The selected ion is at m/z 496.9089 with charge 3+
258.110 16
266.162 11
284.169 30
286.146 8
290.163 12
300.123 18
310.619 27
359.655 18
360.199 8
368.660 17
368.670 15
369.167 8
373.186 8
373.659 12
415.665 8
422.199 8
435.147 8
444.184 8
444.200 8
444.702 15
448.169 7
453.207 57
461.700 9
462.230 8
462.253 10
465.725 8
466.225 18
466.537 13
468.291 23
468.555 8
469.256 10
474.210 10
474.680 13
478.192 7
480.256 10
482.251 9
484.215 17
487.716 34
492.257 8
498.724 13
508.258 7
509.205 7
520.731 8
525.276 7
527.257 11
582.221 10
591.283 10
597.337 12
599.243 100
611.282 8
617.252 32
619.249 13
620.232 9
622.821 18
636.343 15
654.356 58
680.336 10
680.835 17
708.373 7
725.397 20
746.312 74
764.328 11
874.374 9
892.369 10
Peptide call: EDTRDFAGEAIHK
Confidence: 0.50
Runners-up: EDTRDFAGEALHK [0.50]
Mass alone cannot separate the I and L versions.
Peak labels, assuming the first:
m/z 258.110: int AGE
m/z 266.162: y2-H2O
m/z 284.169: y2
m/z 290.163: y5-H2O^2+
m/z 300.123: b5-H2O^2+
m/z 373.186: int DTR
m/z 373.659: b6-H2O^2+
m/z 468.291: y4
m/z 484.215: b4-H2O
m/z 597.337: y5
m/z 599.243: b5-H2O
m/z 617.252: b5
m/z 622.821: y11^2+
m/z 636.343: y6-H2O
m/z 654.356: y6
m/z 680.336: y12^2+
m/z 680.835: y12^2+ M+1
m/z 708.373: y7-NH3
m/z 725.397: y7
m/z 746.312: b6-H2O
m/z 764.328: b6
m/z 874.374: b8-H2O
m/z 892.369: b8

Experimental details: Instrument for these spectra: timsTOF Pro.